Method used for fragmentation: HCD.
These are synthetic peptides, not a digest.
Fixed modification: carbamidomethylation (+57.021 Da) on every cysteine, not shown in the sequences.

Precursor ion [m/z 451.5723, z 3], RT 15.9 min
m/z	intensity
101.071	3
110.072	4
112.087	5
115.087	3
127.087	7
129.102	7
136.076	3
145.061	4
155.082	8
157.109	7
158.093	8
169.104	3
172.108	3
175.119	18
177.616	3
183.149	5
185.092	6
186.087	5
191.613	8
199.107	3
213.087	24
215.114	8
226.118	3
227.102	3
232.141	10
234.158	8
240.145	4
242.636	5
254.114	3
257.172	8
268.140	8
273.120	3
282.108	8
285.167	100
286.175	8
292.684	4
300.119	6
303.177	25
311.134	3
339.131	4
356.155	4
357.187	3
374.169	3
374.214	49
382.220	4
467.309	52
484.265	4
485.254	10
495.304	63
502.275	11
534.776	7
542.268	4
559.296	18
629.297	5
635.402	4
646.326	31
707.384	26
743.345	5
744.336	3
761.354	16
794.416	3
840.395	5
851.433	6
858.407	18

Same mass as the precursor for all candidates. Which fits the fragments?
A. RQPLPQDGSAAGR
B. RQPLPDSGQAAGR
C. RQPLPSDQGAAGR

B, peptide RQPLPDSGQAAGR. Match counts for b and y ions: 11 for A, 17 for B and 13 for C.

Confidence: 99%
Fragment assignments: imm Q 101.071, imm R-NH3 112.087, int SG 145.061, y1-H2O 157.109, y1-NH3 158.093, y1 175.119, int PD-CO 185.092, int GQ 186.087, b3(2+) 191.613, int PD 213.087, y2-NH3 215.114, int QP 226.118, y2 232.141, a2 257.172, b2-NH3 268.140, int SGQ 273.120, int PDS-H2O 282.108, b2 285.167, int PDS 300.119, y3 303.177, y4-NH3 357.187, y4 374.214, b3 382.220, a4 467.309, b4 495.304, y5 502.275, y11(2+) 534.776, y6-NH3 542.268, y6 559.296, y7-NH3 629.297, y7 646.326, b6 707.384, y8-H2O 743.345, y8 761.354, b7 794.416, y9-H2O 840.395, b8 851.433, y9 858.407